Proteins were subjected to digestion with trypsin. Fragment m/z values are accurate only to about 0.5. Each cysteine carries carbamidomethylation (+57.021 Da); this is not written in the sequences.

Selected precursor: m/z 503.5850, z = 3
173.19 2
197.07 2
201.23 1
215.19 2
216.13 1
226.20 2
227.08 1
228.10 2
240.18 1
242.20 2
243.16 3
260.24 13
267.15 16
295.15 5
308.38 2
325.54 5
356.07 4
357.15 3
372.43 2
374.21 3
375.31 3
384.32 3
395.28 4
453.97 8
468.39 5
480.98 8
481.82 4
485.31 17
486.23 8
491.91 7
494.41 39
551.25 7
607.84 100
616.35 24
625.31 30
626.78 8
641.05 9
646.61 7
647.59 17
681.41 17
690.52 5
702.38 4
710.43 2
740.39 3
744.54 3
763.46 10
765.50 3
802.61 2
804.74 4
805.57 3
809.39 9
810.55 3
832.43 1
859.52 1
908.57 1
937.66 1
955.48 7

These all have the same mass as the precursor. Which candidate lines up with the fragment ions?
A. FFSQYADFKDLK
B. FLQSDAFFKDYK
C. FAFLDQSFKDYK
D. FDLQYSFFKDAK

A, sequence FFSQYADFKDLK.

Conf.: 99%
Assignments:
242.20	y2-18
260.24	y2
267.15	a2
295.15	b2
375.31	y3
485.31	y4-18
607.84	y10(2+)
616.35	b10-18(2+)
625.31	b10(2+)
681.41	y11(2+)
765.50	y6